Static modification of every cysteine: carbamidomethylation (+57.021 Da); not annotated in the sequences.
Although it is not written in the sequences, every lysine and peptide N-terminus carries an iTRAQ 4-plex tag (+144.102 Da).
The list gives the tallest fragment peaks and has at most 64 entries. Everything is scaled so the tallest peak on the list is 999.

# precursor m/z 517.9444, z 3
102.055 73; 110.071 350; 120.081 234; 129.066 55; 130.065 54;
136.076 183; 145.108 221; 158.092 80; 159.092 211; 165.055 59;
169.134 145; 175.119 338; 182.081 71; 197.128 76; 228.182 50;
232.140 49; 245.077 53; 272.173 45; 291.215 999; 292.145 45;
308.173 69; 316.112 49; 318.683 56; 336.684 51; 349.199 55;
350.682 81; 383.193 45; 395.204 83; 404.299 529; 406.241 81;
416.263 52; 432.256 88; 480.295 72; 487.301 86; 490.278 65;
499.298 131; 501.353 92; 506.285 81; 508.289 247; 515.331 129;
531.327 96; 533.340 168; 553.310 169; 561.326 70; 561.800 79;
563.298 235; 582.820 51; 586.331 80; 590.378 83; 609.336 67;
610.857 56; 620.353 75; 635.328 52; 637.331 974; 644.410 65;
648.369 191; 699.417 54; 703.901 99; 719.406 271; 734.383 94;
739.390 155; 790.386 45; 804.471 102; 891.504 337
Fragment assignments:
291.22,y1
406.24,y2
553.31,y3
739.39,y4
292.15,b1
563.30,b4
350.68,b5 2+
499.30,b4-CH4SO
308.17,VAH internal
110.07,H immonium
120.08,F immonium
159.09,W immonium
145.11,whole tag
Proposed sequence: M[+15.9949]TVAHLWFDK
Confidence: 99%
Theoretical neutral mass: 1550.8159 Da; Precursor error: -2.9 ppm; Bond coverage: 7 of 9; Organism: Mus musculus

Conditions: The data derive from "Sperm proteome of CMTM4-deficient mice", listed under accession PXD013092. The biological source of the sample is Mus musculus. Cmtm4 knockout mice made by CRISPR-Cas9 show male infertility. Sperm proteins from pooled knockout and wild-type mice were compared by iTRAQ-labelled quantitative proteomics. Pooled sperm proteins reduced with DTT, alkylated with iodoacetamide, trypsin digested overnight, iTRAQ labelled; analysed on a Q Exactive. The sample: material: sperm; itraq mix: Cmtm4 knockout and wild type. Enzymatic digestion was performed using trypsin. The measurements were made on Q Exactive.